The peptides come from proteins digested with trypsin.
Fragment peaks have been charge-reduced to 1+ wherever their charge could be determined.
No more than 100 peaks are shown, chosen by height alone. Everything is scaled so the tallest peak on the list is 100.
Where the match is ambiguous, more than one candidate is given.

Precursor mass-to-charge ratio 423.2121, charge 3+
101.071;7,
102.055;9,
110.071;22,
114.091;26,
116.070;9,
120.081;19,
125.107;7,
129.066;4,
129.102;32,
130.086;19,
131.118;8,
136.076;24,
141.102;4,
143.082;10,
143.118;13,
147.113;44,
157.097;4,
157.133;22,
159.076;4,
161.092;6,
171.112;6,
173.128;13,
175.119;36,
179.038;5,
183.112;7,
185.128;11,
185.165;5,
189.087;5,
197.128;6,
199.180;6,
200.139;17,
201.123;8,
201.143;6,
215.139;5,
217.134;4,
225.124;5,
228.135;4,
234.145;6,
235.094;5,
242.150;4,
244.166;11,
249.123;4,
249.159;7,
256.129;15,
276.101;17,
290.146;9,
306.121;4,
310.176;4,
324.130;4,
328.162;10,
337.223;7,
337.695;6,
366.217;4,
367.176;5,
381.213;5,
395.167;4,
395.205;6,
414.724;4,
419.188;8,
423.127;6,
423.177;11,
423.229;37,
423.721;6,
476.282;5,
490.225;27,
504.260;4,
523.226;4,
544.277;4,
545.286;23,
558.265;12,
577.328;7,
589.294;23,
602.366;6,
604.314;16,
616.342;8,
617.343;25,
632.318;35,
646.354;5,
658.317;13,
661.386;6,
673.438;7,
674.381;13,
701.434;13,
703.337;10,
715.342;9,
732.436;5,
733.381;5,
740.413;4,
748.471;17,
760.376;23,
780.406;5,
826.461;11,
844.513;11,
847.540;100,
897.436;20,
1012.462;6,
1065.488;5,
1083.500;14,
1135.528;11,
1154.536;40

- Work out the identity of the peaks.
  175.119 = y_1 +R | 545.286 = y_4 +PLC[+57.0215] | 632.318 = y_5 +S | 760.376 = y_6 +Q | 897.436 = y_7 +H | 1012.462 = y_8 +D | 1083.500 = y_9 +A | 1154.536 = y_10 +A | 185.128 = b_2 +LA | 1065.488 = y_9-H2O | 157.133 = a_2 | 324.130 = internal ADH | 395.167 = internal AADH | 101.071 = immonium Q | 110.071 = immonium H

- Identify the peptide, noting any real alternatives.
  LAADHQSPLC[+57.0215]R, confident

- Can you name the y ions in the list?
  y1, y4, y5, y6, y7, y8, y9 and y10.

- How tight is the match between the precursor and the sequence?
  The computed m/z is 423.2119; the error is therefore +0.4 ppm.

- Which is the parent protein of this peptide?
  Zinc finger CCCH domain-containing protein 17-like (LOC104239017, A0A1U7XY26, Nicotiana sylvestris), residues 625 to 635; number of other genes with the same peptide: 2.